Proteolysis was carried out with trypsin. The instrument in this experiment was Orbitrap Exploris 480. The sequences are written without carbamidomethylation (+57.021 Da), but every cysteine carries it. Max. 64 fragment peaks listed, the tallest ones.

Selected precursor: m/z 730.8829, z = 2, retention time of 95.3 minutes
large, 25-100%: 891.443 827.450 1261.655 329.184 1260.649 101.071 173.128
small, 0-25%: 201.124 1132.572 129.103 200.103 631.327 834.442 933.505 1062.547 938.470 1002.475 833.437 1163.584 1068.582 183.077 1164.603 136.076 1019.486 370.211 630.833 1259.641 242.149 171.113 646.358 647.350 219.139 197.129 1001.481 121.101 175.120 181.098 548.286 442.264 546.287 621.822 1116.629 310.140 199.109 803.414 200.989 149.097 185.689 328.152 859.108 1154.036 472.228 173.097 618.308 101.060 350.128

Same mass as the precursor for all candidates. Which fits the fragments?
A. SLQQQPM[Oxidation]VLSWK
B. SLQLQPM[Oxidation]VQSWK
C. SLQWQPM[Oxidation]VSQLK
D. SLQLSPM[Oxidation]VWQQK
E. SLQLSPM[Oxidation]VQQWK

B, peptide SLQLQPM[Oxidation]VQSWK. Number of matched b and y ions: 5 for A, 10 for B, 5 for C, 7 for D and 7 for E.

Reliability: 0.99
Fragment assignments: 101.071 -> imm(Q), 129.103 -> y1-H2O, 173.128 -> a2, 201.124 -> b2, 329.184 -> b3, 370.211 -> internal QLQ, 442.264 -> b4, 472.228 -> internal QPM[Oxidation]V, 548.286 -> y4, 621.822 -> y10-H2O 2+, 630.833 -> y10 2+, 647.350 -> y5, 827.450 -> y7-CH4SO, 891.443 -> y7, 1001.481 -> y8-H2O, 1002.475 -> y8-NH3, 1019.486 -> y8, 1068.582 -> y9-CH4SO, 1132.572 -> y9, 1260.649 -> y10, 1261.655 -> y10 isotope